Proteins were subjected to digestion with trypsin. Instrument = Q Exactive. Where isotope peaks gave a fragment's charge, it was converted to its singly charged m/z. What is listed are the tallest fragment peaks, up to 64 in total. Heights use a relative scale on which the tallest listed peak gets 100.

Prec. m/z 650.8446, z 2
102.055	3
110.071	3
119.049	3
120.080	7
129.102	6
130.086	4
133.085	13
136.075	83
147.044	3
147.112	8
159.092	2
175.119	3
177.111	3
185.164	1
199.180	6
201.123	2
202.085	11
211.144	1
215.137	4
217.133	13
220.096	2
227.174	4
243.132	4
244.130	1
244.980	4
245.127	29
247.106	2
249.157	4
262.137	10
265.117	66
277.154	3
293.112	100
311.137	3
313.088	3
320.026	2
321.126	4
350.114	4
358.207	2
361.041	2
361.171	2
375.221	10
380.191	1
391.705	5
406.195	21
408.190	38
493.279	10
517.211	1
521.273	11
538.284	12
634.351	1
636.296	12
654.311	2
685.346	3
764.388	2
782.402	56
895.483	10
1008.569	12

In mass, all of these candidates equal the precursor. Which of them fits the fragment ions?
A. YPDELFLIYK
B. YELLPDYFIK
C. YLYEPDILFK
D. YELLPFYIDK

The answer is D.

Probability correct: 99%
Peak identities:
imm(E)	102.06
imm(F)	120.08
y1-H2O	129.10
y1-NH3	130.09
imm(Y)	136.08
y1	147.11
LL-CO internal	199.18
LP internal	211.14
EL-CO internal	215.14
PF-CO internal	217.13
LL internal	227.17
EL internal	243.13
y2-H2O	244.13
PF internal	245.13
YI-CO internal	249.16
y2	262.14
a2	265.12
YI internal	277.15
b2	293.11
FY internal	311.14
y3	375.22
y6++	391.71
b3	406.20
PFY internal	408.19
LPFY internal	521.27
y4	538.28
PFYID internal	636.30
y5	685.35
y6-H2O	764.39
y6	782.40
y7	895.48
y8	1008.57